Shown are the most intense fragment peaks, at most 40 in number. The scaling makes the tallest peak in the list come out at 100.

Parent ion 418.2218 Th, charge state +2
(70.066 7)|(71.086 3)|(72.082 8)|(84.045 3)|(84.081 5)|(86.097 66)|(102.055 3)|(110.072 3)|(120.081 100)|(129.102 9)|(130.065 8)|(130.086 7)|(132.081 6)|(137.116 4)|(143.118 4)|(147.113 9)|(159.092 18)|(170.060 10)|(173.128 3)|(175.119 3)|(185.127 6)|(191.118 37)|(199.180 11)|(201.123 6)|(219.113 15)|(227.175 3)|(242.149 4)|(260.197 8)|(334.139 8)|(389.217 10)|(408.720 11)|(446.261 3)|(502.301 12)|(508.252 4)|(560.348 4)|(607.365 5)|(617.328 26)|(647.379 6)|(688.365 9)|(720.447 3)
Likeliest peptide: FADLFGR(+10) - confident, 99%
Elemental formula: C33[13C]6H56N6[15N]4O10 | Theoretical neutral mass: 834.4264 Da | Precursor mass error: +3.2 ppm | Share of listed intensity explained: 62% | Cleavages seen: 6 of 6 | Neutral mass: 834.429 Da | Stretches of unproven order: none
Explained peaks: {"86.097": "L/I immonium", "120.081": "F immonium", "185.127": "y(1)", "191.118": "a(2)", "219.113": "b(2)", "242.149": "y(2)", "334.139": "b(3)", "389.217": "y(3)", "502.301": "y(4)", "617.328": "y(5)", "688.365": "y(6)"}

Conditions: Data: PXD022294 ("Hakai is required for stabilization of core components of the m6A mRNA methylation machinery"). Source organism: Drosophila melanogaster. Recorded for this sample: strain: S2R+; material: cells; silac mix: Hakai knockdown (heavy) vs lacZ control knockdown (light), forward. The protease used was trypsin. Data were collected with HCD fragmentation on Q Exactive Plus.